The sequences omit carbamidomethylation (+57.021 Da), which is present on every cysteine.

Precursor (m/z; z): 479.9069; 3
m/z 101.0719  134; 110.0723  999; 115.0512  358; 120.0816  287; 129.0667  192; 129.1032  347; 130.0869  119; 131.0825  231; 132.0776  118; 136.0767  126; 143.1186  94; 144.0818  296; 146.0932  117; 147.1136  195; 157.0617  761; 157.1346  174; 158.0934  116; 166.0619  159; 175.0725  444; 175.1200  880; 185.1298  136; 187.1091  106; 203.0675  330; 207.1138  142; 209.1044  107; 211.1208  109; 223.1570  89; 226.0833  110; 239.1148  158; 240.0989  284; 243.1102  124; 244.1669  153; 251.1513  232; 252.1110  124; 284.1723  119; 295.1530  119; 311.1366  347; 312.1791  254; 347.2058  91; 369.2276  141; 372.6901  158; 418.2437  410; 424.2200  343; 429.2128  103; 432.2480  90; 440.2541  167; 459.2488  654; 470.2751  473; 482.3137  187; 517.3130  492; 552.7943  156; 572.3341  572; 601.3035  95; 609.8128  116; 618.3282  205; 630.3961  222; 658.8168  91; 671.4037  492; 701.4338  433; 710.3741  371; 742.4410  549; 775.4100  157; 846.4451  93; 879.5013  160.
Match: SDNQNHAVIFHR [99%]
Formula: C61H92N22O19; Theoretical neutral mass: 1436.6909 Da; Precursor error: +5.5 ppm; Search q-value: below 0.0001; Protein match: 1,3-beta-glucan synthase (GSC1, A0A1D8PCT0); Protein's organism: Candida albicans; Order not shown by the fragments: S1-D2, N3-N5
Annotation: immonium Q = 101.0719, immonium H = 110.0723, immonium F = 120.0816, y1-NH3 = 158.0934, a2 = 175.0725, y1 = 175.1200, b2 = 203.0675, internal HA = 209.1044, internal NQ = 243.1102, internal NH = 252.1110, y2-NH3 = 295.1530, y2 = 312.1791, y7^2 = 440.2541, y3 = 459.2488, y9-NH3^2 = 552.7943, y4 = 572.3341, y10-NH3^2 = 609.8128, y10^2 = 618.3282, y5 = 671.4037, y6 = 742.4410, y7 = 879.5013

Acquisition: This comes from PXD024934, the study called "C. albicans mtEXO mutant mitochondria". The specimen is from Candida albicans. Sample details: material: isolated mitochondria; extract: FASP trypsin digest. Digestion: trypsin. Spectra from LTQ Orbitrap Elite, fragmentation method HCD.